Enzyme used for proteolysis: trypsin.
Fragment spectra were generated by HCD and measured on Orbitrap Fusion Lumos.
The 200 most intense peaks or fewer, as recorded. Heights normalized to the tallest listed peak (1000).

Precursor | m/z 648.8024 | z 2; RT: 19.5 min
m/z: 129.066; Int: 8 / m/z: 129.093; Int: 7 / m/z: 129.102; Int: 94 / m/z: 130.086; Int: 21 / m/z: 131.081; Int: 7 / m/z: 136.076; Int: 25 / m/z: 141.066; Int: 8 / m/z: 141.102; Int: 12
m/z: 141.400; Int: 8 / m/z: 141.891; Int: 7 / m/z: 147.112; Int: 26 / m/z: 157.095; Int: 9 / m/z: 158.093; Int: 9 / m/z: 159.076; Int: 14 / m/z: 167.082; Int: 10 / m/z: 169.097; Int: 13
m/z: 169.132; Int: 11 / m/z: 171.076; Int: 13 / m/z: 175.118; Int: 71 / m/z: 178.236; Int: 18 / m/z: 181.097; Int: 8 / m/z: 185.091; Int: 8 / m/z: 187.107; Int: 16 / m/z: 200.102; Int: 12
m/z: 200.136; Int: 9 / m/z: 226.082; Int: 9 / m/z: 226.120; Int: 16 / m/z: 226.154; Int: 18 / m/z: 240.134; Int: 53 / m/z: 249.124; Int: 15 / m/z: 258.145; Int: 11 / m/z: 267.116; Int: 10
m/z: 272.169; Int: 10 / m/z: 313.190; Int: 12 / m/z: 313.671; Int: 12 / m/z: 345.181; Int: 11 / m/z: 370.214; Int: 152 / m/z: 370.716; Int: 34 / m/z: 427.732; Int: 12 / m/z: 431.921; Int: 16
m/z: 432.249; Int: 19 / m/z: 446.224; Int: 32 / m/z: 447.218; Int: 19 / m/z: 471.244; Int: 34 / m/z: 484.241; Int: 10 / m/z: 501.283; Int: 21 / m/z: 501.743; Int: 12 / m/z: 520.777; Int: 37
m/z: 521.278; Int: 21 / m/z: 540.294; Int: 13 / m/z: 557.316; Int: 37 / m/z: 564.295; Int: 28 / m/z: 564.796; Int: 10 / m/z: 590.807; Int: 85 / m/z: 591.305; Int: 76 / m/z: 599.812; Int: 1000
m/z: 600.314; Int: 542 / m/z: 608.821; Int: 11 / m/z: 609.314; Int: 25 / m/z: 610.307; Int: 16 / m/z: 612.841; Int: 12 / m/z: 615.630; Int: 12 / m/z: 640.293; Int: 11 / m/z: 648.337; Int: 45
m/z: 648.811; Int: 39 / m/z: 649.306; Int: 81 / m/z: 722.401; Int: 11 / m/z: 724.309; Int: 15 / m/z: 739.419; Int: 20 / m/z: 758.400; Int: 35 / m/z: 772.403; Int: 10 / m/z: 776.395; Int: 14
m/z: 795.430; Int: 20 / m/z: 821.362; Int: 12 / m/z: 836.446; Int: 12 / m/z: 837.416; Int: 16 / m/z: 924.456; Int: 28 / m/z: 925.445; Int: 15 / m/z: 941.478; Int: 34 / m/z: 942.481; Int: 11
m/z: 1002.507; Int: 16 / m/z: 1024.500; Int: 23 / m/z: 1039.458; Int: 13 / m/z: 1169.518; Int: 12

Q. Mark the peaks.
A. 131.081 -> a2; 141.066 -> b2-H2O; 158.093 -> y1-NH3; 159.076 -> b2; 169.097 -> internal-SV-H2O; 175.118 -> y1; 187.107 -> internal-SV; 240.134 -> b3-H2O; 258.145 -> b3; 313.671 -> y5-H3PO4 2+; 345.181 -> b4; 370.214 -> y6-H3PO4 2+; 370.716 -> y6-H3PO4 2+ M+1; 427.732 -> y7-H3PO4 2+; 471.244 -> y8-H3PO4 2+; 520.777 -> y9-H3PO4 2+; 521.278 -> y9-H3PO4 2+ M+1; 540.294 -> y4-NH3; 557.316 -> y4; 564.295 -> y10-H3PO4 2+; 564.796 -> y10-H3PO4 2+ M+1; 599.812 -> precursor-H3PO4 2+; 600.314 -> precursor-H3PO4 2+ M+1; 640.293 -> precursor-NH3 2+; 724.309 -> y5; 739.419 -> y6-H3PO4; 941.478 -> y8-H3PO4; 942.481 -> y8-H3PO4 M+1; 1024.500 -> b10-H3PO4; 1039.458 -> y8

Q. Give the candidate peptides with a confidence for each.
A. ASVSDLS[Phospho]PRER - secure